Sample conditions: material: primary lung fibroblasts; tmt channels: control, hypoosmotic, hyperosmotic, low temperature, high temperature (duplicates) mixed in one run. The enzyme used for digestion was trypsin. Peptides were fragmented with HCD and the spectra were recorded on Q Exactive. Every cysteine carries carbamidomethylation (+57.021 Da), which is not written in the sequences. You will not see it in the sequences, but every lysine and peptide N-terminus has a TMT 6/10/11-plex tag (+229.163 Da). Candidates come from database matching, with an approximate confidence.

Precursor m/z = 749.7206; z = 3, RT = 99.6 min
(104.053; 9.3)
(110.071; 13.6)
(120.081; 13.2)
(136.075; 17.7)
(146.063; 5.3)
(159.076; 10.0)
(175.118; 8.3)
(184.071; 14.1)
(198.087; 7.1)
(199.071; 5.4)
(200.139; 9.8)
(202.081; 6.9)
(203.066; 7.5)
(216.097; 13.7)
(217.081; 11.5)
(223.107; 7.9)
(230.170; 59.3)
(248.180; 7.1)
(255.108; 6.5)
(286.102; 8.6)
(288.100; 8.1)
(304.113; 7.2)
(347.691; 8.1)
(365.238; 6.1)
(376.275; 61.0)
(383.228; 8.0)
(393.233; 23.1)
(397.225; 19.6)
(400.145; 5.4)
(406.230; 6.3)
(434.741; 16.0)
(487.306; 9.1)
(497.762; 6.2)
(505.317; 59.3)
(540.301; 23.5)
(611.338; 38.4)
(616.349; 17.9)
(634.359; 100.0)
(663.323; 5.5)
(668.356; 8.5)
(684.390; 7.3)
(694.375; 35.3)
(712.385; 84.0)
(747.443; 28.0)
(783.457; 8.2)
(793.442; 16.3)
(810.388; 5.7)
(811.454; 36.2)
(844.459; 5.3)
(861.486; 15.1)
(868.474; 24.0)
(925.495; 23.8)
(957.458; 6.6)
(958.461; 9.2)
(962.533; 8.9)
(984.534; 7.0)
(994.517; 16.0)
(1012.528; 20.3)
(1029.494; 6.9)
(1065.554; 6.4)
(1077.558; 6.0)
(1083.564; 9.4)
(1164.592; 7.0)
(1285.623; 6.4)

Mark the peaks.
376.275 y(1) | 505.317 y(2) | 634.359 y(3) | 747.443 y(4) | 861.486 y(5) | 962.533 y(6) | 1077.558 y(7) | 1164.592 y(8) | 393.233 b(1) | 540.301 b(2) | 611.338 b(3) | 712.385 b(4) | 811.454 b(5) | 868.474 b(6) | 925.495 b(7) | 1012.528 b(8) | 1083.564 b(9) | 1285.623 b(11) | 487.306 y(2)-18 | 616.349 y(3)-18 | 844.459 y(5)-17 | 694.375 b(4)-18 | 793.442 b(5)-18 | 994.517 b(8)-18 | 1065.554 b(9)-18 | 365.238 a(1) | 684.390 a(4) | 783.457 a(5) | 984.534 a(8) | 159.076 int. SA | 184.071 int. GGS-18 | 198.087 int. TN-18 | 199.071 int. DT-18 | 202.081 int. GGS | 203.066 int. SD | 216.097 int. TN | 217.081 int. DT | 286.102 int. SDT-18 | 304.113 int. SDT | 120.081 Imm-F | 136.075 Imm-Y | 230.170 whole tag

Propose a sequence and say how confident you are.
YFATVGGSASDTNIEEK (prob. 99%)

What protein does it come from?
Unconventional myosin-Vb (Myo5b, P21271), residues 179 to 195.

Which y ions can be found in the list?
y1, y2, y3, y4, y5, y6, y7 and y8.

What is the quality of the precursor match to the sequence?
Computed m/z 749.7230, giving -3.2 ppm error.

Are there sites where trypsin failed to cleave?
No missed cleavages.